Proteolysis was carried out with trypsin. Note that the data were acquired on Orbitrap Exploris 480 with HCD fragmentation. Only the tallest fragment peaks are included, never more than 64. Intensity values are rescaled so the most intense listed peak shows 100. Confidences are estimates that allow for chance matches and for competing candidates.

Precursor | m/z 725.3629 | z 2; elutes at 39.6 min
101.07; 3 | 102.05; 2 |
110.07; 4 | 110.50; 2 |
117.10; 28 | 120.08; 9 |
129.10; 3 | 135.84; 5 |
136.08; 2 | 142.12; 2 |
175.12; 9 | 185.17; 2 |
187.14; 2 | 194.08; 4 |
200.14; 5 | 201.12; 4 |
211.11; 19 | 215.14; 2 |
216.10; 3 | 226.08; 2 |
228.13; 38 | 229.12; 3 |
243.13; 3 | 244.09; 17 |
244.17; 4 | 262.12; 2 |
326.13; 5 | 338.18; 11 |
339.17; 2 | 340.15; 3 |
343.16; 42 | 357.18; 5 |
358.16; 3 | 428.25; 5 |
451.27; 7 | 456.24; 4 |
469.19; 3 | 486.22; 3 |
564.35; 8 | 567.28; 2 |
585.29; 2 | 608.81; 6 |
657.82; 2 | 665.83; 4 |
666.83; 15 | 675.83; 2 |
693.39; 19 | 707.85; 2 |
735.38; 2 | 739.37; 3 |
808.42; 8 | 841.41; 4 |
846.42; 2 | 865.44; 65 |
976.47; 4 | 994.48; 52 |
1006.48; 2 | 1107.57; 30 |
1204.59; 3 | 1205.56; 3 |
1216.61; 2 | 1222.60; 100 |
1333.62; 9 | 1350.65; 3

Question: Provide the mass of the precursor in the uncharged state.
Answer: The expression (m/z − 1.00728) × 2 evaluates to 1448.711 Da.

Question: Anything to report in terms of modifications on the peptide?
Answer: Negative.

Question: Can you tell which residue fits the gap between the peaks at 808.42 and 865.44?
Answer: Here the gap is 57.02, a match for glycine (G) with its residue mass of 57.02.

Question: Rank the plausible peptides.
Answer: VQDLEGDELLYR
Match probability: 0.99

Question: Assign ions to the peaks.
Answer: 101.07 -> imm(Q) | 102.05 -> imm(E) | 136.08 -> imm(Y) | 175.12 -> y1 | 200.14 -> a2 | 201.12 -> DL-CO internal | 211.11 -> b2-NH3 | 215.14 -> LE-CO internal | 216.10 -> QD-CO internal | 228.13 -> b2 | 229.12 -> DL internal | 243.13 -> LE internal | 244.09 -> QD internal | 326.13 -> b3-NH3 | 338.18 -> y2 | 340.15 -> DLE-H2O internal | 343.16 -> b3 | 357.18 -> QDL internal | 358.16 -> DLE internal | 428.25 -> a4 | 451.27 -> y3 | 456.24 -> b4 | 486.22 -> QDLE internal | 564.35 -> y4 | 567.28 -> b5-H2O | 585.29 -> b5 | 666.83 -> y11-H2O++ | 675.83 -> y11++ | 693.39 -> y5 | 808.42 -> y6 | 865.44 -> y7 | 976.47 -> y8-H2O | 994.48 -> y8 | 1107.57 -> y9 | 1204.59 -> y10-H2O | 1205.56 -> y10-NH3 | 1222.60 -> y10 | 1333.62 -> y11-NH3 | 1350.65 -> y11

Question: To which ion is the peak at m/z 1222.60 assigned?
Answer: m/z 1222.60 is labelled y10, which refers to the last 10 residues (DLEGDELLYR), charge 1+.

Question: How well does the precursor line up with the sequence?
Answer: m/z calculated: 725.3646. Resulting error: -2.4 ppm.

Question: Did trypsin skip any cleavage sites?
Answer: There are none.